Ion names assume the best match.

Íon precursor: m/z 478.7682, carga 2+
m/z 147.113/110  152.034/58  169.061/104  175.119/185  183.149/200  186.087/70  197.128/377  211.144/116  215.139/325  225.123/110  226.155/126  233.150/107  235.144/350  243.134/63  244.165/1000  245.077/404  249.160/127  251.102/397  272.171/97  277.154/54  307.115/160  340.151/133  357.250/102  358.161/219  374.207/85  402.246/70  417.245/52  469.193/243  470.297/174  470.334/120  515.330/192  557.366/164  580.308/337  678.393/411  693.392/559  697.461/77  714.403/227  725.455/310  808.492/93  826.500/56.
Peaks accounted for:
147.11,y1
215.14,a2
225.12,b2-H2O
226.16,y2-H2O
243.13,b2
244.17,y2
340.15,b3-H2O
357.25,y3
358.16,b3
469.19,b4-H2O
470.33,y4
714.40,y6
Peptide: EIDELIPK
Chance of being right: 0.98
Mass error: -0.8 ppm; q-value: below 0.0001; Source protein: Ankyrin repeat domain-containing protein 17 (Ankrd17, Q99NH0); Protein positions: 1795-1802; Organism: Mus musculus; Measured neutral mass: 955.522 Da

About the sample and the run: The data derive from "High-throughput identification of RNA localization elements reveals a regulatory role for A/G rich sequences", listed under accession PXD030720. The sample was prepared from Mus musculus. Recorded for this sample: material: RNA pull-down eluate from differentiated neuronal cell lysate; extract: desthiobiotinylated RNA affinity purification. For digestion, trypsin was used. Source instrument: Q Exactive HF. Fragment m/z values are singly charged equivalents where a charge could be assigned, and as recorded otherwise.